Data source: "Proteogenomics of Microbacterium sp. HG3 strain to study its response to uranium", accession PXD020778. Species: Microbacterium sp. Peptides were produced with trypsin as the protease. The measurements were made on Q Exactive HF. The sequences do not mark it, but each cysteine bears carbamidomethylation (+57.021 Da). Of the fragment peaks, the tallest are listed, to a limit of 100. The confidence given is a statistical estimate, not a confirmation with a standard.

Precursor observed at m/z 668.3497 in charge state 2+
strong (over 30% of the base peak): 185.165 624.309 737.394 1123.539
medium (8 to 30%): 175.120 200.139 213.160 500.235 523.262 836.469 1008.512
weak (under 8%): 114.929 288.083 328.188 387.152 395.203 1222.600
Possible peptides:
1) LVDGDVITGAYGR (very strong)
Modifications: none | Chemical formula: C58H94N16O20 | Calculated monoisotopic mass: 1334.6830 Da | Matched intensity: 96% | Bonds covered: 9 of 12 | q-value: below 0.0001
Labelled peaks: y1 175.120 | y3 395.203 | y5 523.262 | y6 624.309 | y7 737.394 | y8 836.469 | y10 1008.512 | y11 1123.539 | y12 1222.600 | b2 213.160 | b3 328.188 | b5 500.235 | a2 185.165 | int DGD 288.083 | int VDGD 387.152